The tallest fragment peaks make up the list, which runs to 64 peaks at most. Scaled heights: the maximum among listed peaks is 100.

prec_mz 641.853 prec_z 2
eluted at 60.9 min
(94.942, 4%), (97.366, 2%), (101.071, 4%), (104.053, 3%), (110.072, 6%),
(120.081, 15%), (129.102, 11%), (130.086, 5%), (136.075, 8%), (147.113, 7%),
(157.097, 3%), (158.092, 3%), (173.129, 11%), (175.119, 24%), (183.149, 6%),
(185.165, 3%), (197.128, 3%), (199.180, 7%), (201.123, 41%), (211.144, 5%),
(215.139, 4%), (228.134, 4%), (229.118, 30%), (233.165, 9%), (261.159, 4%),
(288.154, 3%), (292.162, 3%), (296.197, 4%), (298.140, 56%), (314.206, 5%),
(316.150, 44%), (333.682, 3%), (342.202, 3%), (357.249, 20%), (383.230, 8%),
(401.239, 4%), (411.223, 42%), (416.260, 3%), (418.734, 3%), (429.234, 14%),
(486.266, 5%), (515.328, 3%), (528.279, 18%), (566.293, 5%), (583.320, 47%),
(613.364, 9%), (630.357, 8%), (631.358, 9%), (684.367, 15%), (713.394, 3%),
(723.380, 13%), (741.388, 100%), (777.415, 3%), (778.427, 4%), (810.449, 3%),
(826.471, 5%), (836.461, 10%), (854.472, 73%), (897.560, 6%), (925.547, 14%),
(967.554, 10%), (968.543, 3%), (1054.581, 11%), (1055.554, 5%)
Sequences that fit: {"DLSIIGTPPVDR": "almost certain, 99%"}
Modifications: none
Monoisotopic mass: 1281.6929 Da
Matched intensity: 69%
Cleavages seen: 8 of 11
From protein: Transcription-repair-coupling factor (mfd, A1B8N3)
Taxon: Paracoccus denitrificans
Residues the ladder does not order: D1-L2, P9-D11
Fragment annotation:
m/z 175.12: y1
m/z 486.27: y4
m/z 583.32: y5
m/z 684.37: y6
m/z 741.39: y7
m/z 854.47: y8
m/z 967.55: y9
m/z 1054.58: y10
m/z 229.12: b2
m/z 316.15: b3
m/z 429.23: b4
m/z 158.09: y1-NH3
m/z 566.29: y5-NH3
m/z 333.68: y6-H2O 2+
m/z 723.38: y7-H2O
m/z 836.46: y8-H2O
m/z 418.73: y8-H2O 2+
m/z 298.14: b3-H2O
m/z 411.22: b4-H2O
m/z 201.12: a2
m/z 288.15: a3
m/z 401.24: a4
m/z 197.13: internal PV
m/z 296.20: internal LSI-H2O
m/z 314.21: internal LSI

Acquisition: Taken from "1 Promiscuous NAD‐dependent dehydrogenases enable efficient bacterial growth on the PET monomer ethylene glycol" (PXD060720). The biological material was derived from Paracoccus denitrificans SD1. Sample details: material: cells. Proteolysis was carried out with trypsin. Tandem mass spectra were obtained on Orbitrap Exploris 480 by means of HCD fragmentation.